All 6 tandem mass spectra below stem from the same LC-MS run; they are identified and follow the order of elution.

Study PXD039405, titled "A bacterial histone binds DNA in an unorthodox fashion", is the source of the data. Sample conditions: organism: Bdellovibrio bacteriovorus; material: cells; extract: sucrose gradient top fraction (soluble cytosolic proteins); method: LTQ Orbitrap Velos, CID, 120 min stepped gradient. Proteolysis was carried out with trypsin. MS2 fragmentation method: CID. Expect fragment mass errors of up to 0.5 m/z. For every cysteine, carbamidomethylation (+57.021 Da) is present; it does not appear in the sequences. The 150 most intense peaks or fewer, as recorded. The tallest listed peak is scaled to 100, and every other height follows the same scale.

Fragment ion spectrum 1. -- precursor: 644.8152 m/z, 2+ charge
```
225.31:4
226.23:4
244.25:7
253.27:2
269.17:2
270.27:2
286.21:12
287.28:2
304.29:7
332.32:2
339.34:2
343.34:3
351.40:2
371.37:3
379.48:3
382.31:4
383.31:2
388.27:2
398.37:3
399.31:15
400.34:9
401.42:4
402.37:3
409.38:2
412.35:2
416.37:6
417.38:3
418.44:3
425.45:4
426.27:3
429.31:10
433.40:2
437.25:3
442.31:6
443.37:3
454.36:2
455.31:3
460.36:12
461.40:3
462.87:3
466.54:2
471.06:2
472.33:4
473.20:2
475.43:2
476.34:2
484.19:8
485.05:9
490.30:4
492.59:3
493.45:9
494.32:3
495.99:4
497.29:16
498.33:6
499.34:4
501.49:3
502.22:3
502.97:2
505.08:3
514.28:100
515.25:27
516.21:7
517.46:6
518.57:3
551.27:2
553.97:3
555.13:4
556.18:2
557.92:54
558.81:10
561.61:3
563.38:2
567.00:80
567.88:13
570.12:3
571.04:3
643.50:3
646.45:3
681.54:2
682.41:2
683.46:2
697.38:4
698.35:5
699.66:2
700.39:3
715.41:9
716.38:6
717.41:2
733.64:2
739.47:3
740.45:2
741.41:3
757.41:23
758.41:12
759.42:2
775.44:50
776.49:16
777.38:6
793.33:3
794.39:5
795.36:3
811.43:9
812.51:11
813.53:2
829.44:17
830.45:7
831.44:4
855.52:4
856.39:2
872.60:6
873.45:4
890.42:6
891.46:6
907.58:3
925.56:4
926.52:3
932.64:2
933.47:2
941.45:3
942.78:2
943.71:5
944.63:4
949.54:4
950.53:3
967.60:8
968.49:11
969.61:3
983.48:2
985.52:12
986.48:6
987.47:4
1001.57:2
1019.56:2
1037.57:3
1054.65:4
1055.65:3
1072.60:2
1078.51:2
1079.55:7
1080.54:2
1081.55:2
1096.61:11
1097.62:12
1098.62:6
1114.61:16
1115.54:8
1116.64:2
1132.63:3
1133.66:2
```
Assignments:
y2: 304.29
y3: 460.36
y6: 775.44
y7: 890.42
y8: 1019.56
y9: 1132.63
y9 2+: 567.00
b3: 399.31
b4: 514.28
b6: 700.39
b7: 829.44
b8: 985.52
b8 2+: 493.45
b9: 1114.61
y2-H2O: 286.21
y3-H2O: 442.31
y6-H2O: 757.41
b2-NH3: 253.27
b3-NH3: 382.31
b4-NH3: 497.29
b7-H2O: 811.43
b8-NH3: 968.49
b9-H2O: 1096.61
b9-NH3: 1097.62
a3: 371.37
b9 2+ or y9-H2O 2+: 557.92
y3 13C: 461.40
b4-NH3 13C: 498.33
b4 13C: 515.25
y6 13C: 776.49
b7 13C: 830.45
b8-NH3 13C: 969.61
b8 13C: 986.48
b9-NH3 13C: 1098.62
y9 13C: 1133.66
Match: RIEDEGERER
Conf.: 99%
Mods: none | Formula: C50H85N19O21 | Calculated mass: 1287.6167 Da | Order not shown by the fragments: E5-G6

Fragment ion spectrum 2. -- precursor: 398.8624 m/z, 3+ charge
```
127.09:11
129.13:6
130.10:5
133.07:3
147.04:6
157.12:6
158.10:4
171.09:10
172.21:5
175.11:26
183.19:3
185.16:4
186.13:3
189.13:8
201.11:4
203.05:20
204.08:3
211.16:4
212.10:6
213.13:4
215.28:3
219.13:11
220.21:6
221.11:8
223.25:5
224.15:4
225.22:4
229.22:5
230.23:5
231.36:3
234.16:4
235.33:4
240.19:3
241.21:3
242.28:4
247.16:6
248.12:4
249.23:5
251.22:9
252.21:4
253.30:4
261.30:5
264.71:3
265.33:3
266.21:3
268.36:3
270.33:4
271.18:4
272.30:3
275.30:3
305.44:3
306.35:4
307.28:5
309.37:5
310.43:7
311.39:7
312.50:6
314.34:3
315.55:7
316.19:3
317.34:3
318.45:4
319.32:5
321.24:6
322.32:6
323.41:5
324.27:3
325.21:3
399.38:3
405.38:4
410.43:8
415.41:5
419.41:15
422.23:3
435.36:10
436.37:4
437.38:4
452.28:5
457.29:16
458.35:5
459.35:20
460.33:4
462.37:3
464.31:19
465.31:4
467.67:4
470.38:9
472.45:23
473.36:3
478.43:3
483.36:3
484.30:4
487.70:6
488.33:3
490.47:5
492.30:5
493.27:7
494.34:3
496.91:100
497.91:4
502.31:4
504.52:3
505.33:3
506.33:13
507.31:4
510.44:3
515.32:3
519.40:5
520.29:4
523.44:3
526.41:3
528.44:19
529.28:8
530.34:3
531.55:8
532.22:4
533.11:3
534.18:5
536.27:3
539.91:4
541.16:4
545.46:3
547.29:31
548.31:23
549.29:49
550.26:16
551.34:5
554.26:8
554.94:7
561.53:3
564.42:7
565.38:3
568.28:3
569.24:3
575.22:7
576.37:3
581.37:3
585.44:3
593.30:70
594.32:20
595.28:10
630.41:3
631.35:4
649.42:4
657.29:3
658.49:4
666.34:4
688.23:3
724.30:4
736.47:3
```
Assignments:
y4: 459.35
y8 2+: 496.91
y9 2+: 554.26
b2: 203.05
b7 2+: 419.41
a2: 175.11
y4 13C: 460.33
Match: SDYRDVTPNK
Conf.: 99%
Mods: none | Formula: C50H79N15O19 | Calculated mass: 1193.5677 Da | Order not shown by the fragments: Y3-V6, P8-K10

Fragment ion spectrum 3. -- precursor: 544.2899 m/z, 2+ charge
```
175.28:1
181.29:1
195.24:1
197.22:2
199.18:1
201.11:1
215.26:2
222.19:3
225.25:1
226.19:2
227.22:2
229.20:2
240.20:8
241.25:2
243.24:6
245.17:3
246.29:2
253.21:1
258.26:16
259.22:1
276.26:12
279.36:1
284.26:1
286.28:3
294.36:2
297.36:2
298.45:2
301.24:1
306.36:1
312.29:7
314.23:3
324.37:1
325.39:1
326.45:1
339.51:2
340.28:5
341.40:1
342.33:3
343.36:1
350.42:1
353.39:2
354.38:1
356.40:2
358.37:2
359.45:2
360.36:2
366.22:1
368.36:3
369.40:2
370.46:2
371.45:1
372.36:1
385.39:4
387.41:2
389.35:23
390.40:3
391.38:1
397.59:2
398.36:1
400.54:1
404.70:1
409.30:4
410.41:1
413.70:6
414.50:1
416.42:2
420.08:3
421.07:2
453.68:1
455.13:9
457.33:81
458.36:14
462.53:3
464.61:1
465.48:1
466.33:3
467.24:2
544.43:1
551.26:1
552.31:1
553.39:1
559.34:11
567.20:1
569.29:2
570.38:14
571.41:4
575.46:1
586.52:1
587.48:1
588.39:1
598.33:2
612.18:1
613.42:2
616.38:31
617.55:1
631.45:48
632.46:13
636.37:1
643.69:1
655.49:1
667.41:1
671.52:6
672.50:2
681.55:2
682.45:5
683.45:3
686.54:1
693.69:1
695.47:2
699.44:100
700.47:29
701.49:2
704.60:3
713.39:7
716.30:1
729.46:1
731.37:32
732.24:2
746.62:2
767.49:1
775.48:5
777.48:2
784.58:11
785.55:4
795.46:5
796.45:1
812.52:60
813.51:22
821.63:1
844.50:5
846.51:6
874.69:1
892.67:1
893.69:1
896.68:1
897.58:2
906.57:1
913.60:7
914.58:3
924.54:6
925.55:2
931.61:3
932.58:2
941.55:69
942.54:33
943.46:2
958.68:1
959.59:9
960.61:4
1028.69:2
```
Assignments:
y2: 276.26
y3: 389.35
y5: 631.45
y6: 746.62
y8: 931.61
y8 2+: 466.33
b3: 342.33
b4: 457.33
b5: 570.38
b6: 699.44
b7: 812.52
b8: 941.55
y2-H2O: 258.26
b6-NH3: 682.45
b7-NH3: 795.46
b8-NH3: 924.54
a3: 314.23
a7: 784.58
y3 13C: 390.40
b4 13C: 458.36
b5 13C: 571.41
y5 13C: 632.46
b6-NH3 13C: 683.45
b6 13C: 700.47
b7-NH3 13C: 796.45
b7 13C: 813.51
b8-NH3 13C: 925.55
y8 13C: 932.58
b8 13C: 942.54
Match: RGQDLELEK
Conf.: 99%
Mods: none | Formula: C45H78N14O17 | Calculated mass: 1086.5669 Da | Order not shown by the fragments: G2-Q3

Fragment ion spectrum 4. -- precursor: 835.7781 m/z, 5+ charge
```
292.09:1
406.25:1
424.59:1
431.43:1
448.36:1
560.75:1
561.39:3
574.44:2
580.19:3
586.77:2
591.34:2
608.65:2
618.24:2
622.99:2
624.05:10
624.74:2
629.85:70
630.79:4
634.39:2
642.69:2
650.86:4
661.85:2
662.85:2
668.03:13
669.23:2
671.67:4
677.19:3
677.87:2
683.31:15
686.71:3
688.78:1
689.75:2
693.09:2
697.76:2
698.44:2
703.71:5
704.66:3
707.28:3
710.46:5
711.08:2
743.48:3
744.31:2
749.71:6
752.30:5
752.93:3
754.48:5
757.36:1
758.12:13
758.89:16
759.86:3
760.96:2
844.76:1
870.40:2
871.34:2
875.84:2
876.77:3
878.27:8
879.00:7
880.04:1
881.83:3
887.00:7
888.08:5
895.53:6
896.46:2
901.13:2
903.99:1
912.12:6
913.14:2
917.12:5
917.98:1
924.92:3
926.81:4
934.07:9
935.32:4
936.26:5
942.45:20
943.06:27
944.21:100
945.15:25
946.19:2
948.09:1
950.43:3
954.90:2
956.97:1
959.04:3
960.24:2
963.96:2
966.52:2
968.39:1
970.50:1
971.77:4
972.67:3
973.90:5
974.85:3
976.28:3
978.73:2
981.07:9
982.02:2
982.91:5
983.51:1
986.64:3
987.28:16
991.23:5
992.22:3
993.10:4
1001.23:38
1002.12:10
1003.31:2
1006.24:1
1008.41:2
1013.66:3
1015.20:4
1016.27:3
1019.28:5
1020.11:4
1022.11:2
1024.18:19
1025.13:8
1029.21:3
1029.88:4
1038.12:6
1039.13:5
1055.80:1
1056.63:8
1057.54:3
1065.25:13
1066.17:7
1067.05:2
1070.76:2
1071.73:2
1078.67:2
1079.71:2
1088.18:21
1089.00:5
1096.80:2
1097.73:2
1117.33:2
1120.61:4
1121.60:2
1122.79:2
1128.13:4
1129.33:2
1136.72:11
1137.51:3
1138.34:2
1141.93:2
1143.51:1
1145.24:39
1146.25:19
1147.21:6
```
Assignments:
y9: 1120.61
y16 2+: 1001.23
y17 2+: 1065.25
b17 2+: 942.45
b18 2+: 1024.18
b18 3+: 683.31
b19 2+: 1088.18
b20 2+: 1145.24
y15 2+ or y23-H2O 3+: 944.21
y9 13C: 1121.60
Match: TIQSDSTHDRDANGQEQYQNPQQQREPM[Oxidation]TEEQLEK
Conf.: 90%
Mods: oxidation on M28 | Formula: C168H264N54O69S | Calculated mass: 4173.8530 Da | Order not shown by the fragments: T1-Q17, P21-E26, P27-K35

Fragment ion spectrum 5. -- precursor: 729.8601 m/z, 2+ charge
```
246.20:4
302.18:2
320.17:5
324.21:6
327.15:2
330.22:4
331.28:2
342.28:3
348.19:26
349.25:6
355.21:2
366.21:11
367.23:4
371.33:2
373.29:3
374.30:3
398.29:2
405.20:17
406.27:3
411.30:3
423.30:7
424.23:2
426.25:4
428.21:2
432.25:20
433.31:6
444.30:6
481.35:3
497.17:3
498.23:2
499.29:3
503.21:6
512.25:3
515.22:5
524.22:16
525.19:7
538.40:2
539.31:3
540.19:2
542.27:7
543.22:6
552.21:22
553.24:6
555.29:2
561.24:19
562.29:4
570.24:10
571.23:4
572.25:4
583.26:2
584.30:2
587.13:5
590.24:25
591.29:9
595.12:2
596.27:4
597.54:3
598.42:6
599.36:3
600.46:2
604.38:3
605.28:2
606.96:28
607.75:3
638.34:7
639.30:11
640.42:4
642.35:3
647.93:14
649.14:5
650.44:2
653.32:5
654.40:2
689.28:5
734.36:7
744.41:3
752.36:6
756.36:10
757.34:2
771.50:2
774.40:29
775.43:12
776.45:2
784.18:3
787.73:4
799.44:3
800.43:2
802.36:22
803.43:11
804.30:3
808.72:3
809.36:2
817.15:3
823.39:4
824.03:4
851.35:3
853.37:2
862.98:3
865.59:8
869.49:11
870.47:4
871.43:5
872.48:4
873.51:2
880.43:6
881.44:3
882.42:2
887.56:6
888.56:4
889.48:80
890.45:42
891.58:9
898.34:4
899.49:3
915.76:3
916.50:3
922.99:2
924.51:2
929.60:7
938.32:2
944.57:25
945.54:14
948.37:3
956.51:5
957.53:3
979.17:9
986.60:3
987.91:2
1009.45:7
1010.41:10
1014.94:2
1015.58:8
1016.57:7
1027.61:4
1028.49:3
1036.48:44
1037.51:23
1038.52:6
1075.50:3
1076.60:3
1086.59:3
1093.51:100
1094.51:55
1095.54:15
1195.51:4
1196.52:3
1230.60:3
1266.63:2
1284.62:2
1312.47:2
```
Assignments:
y2: 246.20
y3: 432.25
y4: 561.24
y5: 689.28
y6: 802.36
y7: 889.48
y8: 1036.48
y9: 1093.51
y10: 1230.60
b3: 366.21
b5: 570.24
b8: 898.34
b11: 1284.62
y7-H2O: 871.43
y9-H2O: 1075.50
y10-H2O 2+: 606.96
b3-H2O: 348.19
b4-H2O: 405.20
b5-H2O: 552.21
b6-H2O: 639.30
b7-H2O: 752.36
b8-H2O: 880.43
b9-H2O: 1009.45
b9-NH3: 1010.41
b10-H2O: 1195.51
b11-H2O: 1266.63
a5: 542.27
b3 13C: 367.23
b4-H2O 13C: 406.27
y3 13C: 433.31
b5-H2O 13C: 553.24
y4 13C: 562.29
b5 13C: 571.23
b6-H2O 13C: 640.42
y6 13C: 803.43
y7 13C: 890.45
b8 13C: 899.49
y8 13C: 1037.51
y9 13C: 1094.51
Match: EVHGFSIQEWAR
Conf.: 99%
Mods: none | Formula: C66H95N19O19 | Calculated mass: 1457.7052 Da | Order not shown by the fragments: E1-V2

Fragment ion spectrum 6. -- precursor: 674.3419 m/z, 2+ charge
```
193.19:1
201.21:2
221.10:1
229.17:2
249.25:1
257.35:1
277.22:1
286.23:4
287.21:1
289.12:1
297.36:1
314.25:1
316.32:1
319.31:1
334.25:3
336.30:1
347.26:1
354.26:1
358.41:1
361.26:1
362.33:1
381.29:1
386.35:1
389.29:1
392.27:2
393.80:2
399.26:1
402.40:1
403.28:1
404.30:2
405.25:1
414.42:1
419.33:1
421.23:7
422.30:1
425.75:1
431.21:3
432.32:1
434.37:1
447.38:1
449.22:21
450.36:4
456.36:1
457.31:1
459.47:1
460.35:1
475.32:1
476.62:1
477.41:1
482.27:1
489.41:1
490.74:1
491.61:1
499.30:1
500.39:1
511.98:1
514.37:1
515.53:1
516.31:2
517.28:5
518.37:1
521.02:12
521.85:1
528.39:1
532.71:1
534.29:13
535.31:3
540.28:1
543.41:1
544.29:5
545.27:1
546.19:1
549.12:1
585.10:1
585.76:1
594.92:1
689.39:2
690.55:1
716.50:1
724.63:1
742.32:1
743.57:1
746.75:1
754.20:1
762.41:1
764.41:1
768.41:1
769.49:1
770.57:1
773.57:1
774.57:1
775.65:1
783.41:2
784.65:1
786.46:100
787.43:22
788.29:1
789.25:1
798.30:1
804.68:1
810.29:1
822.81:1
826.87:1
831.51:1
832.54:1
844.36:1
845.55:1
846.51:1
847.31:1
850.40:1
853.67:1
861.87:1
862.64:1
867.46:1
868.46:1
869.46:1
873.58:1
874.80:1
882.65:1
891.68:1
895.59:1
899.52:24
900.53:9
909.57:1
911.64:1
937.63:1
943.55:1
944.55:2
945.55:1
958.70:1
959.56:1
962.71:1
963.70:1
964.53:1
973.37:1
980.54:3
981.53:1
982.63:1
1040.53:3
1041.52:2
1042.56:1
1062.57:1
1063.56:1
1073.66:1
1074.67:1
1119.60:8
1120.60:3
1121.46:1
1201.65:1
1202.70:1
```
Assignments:
y3: 404.30
y4: 517.28
y7: 786.46
y7 2+: 393.80
y8: 899.52
y10: 1119.60
b3: 286.23
b4: 449.22
b4-H2O: 431.21
b5-H2O: 544.29
a2: 201.21
a4: 421.23
a5: 534.29
y3 13C: 405.25
b4-H2O 13C: 432.32
y4 13C: 518.37
b5-H2O 13C: 545.27
y7 13C: 787.43
y8 13C: 900.53
y10 13C: 1120.60
Match: DIGYLPGDIEQK
Conf.: 99%
Mods: none | Formula: C60H94N14O21 | Calculated mass: 1346.6718 Da | Order not shown by the fragments: D1-I2, P6-D8, E10-K12